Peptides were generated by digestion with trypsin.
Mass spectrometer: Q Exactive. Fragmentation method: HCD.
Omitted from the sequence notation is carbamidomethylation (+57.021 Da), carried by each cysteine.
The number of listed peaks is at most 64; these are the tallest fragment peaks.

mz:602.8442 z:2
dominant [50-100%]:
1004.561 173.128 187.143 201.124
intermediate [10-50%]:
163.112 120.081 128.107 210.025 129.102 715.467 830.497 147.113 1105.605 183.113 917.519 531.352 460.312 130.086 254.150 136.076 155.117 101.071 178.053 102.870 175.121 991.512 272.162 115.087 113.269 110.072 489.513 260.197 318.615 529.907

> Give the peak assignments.
147.113 -> y1 +K, 260.197 -> y2 +I, 460.312 -> y4 +SI, 531.352 -> y5 +A, 715.467 -> y7 +LA, 830.497 -> y8 +D, 917.519 -> y9 +S, 1004.561 -> y10 +S, 1105.605 -> y11 +T, 201.124 -> b2 +VT, 129.102 -> y1-H2O, 130.086 -> y1-NH3, 183.113 -> b2-H2O, 173.128 -> a2, 254.150 -> internal-ASI-H2O, 272.162 -> internal-ASI

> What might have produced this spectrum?
VTSSDLAASIIK
Assignment confidence: secure, 99%
Alternatives: nothing close

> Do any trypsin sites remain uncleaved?
Missed sites: 0.

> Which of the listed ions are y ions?
y1, y2, y4, y5, y7, y8, y9, y10 and y11.